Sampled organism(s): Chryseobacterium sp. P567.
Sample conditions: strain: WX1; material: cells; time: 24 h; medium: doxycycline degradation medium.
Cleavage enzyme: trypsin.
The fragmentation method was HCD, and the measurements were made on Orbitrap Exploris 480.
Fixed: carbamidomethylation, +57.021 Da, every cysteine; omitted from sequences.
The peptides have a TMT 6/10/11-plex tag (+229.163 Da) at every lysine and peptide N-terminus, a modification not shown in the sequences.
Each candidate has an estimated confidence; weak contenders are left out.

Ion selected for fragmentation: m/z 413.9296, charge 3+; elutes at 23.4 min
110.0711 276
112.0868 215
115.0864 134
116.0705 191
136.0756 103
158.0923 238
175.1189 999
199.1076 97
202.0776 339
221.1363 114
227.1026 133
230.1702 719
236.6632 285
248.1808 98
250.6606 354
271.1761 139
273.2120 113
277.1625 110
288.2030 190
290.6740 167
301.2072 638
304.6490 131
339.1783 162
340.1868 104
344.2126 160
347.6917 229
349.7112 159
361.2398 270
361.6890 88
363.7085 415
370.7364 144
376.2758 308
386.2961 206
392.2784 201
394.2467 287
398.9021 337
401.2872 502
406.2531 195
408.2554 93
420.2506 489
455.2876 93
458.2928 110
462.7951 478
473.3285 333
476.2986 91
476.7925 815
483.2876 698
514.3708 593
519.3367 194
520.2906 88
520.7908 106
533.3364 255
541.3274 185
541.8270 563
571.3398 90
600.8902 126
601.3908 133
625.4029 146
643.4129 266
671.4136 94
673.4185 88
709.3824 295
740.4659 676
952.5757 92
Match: NRPELLLR, secure
Modified residues: only the fixed ones
Monoisotopic mass: 1238.7662 Da
Precursor error: +0.6 ppm
Share of listed intensity explained: 54%
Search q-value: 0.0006
From protein: Crp/Fnr family transcriptional regulator (EU348_20515, A0A411DST3)
Protein positions: 146-153
Stretches of unproven order: none
Peak labels:
y1	175.1189
y2	288.2030
y3	401.2872
y4	514.3708
y5	643.4129
y6	740.4659
y6^2	370.7364
b1	344.2126
b2^2	250.6606
b4^2	363.7085
b5^2	420.2506
b6	952.5757
b6^2	476.7925
b7^2	533.3364
y1-NH3	158.0923
y2-NH3	271.1761
y5-H2O	625.4029
b2-NH3	483.2876
b3-NH3^2	290.6740
b4-NH3	709.3824
precursor-NH3^3	408.2554
internal PE-CO	199.1076
internal PE	227.1026
internal PEL	340.1868
imm(R-NH3)	112.0868
intact tag	230.1702